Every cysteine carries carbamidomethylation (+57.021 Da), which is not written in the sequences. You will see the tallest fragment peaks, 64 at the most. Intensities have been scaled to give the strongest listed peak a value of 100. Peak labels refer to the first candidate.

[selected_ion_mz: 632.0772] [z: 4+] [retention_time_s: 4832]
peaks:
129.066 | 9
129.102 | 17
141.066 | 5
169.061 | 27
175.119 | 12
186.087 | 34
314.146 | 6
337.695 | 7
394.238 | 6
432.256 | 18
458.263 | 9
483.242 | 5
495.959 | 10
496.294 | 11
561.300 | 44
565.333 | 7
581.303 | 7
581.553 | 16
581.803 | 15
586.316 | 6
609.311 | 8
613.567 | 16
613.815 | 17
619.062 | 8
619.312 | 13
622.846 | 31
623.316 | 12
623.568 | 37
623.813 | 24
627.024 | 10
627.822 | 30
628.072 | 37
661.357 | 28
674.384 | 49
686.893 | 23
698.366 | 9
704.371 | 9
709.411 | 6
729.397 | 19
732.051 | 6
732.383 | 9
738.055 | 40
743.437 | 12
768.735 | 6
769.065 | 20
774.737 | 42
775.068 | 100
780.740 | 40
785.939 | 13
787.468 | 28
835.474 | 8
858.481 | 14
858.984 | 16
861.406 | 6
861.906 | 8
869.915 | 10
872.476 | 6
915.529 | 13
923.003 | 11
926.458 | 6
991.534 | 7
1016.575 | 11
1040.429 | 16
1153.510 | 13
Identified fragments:
- y1 +R, 175.119
- y3 +KE, 432.256
- y4 +E, 561.300
- y5 +L, 674.384
- y5²⁺, 337.695
- y6 +L, 787.468
- y6²⁺, 394.238
- y7 +Q, 915.529
- y7²⁺, 458.263
- y8 +T, 1016.575
- y9²⁺ +L, 565.333
- y10²⁺ +D, 622.846
- y11²⁺ +K, 686.893
- y12²⁺ +I, 743.437
- y12³⁺, 495.959
- y14²⁺ +TE, 858.481
- y15²⁺ +E, 923.003
- y16²⁺ +H, 991.534
- y16³⁺, 661.357
- y17³⁺ +E, 704.371
- y18³⁺ +T, 738.055
- y19³⁺ +Q, 780.740
- b2 +GQ, 186.087
- b3 +Q, 314.146
- b9, 1040.429
- b10 +I, 1153.510
- b15²⁺, 869.915
- b16²⁺ +L, 926.458
- b2-NH3, 169.061
- b15-NH3²⁺, 861.406
- p-NH3⁴⁺, 627.822
- y12³⁺ 13C, 496.294
- p-NH3⁴⁺ 13C, 628.072
- y14²⁺ 13C, 858.984
- b15-NH3²⁺ 13C, 861.906
Likeliest peptide: GQQTEHETEIKDLTQLLEKER (firm, 99%)
Elemental formula: C106H177N31O40 | Precursor error: +1.1 ppm | From protein: Structural maintenance of chromosomes protein 4 (SMC4, Q12267) | Position in protein: 510-530 | Precursor neutral mass: 2524.280 Da

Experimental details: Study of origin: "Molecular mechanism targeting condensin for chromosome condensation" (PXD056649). Source species: Saccharomyces cerevisiae. Sample details: material: recombinant full-length Sgo1 with condensin holo-complex; treatment: BS3 crosslinking; extract: gel band, GluC then trypsin digest. Proteolysis was carried out with trypsin. Spectra from Orbitrap Fusion Lumos.